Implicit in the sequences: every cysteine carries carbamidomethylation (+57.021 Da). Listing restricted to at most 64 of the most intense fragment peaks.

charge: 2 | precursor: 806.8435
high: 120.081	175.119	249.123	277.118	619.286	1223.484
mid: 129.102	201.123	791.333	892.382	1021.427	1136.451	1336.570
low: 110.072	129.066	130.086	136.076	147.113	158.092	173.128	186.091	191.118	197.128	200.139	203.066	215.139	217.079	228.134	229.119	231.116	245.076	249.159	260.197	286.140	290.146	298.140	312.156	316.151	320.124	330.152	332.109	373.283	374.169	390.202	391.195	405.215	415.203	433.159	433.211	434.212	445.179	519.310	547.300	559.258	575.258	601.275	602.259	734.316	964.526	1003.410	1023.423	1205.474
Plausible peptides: {"FEISDETGDPMTDR": "99%"}
Elemental formula: C66H101N17O28S | Calculated mass: 1611.6723 Da | Matched intensity: 85% | Bonds covered: 11 of 13 | Residues the ladder does not order: F1-E2, P10-M11
Fragment annotation: 120.081 -> Imm-F, 158.092 -> y1-17, 173.128 -> int IS-28, 175.119 -> y1, 201.123 -> int IS, 203.066 -> int SD, 245.076 -> int DE, 249.123 -> a2, 277.118 -> b2, 290.146 -> y2, 298.140 -> int ISD-18, 316.151 -> int ISD, 332.109 -> int SDE, 374.169 -> y3-17, 390.202 -> b3, 391.195 -> y3, 433.159 -> int SDET, 601.275 -> y5-18, 602.259 -> y5-17, 619.286 -> y5, 734.316 -> y6, 791.333 -> y7, 892.382 -> y8, 1003.410 -> y9-18, 1021.427 -> y9, 1136.451 -> y10, 1205.474 -> y11-18, 1223.484 -> y11, 1336.570 -> y12

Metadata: Organisms in this study: Spodoptera frugiperda and Trichoplusia ni. Sample conditions: strain: Sf21; material: cells; extract: tryptic peptides, high pH reversed-phase prefractionated; method: MaxQuant Andromeda peak list, HCD FTMS. Proteins were cut into peptides with trypsin. Fragment peaks have been charge-reduced to 1+ wherever their charge could be determined.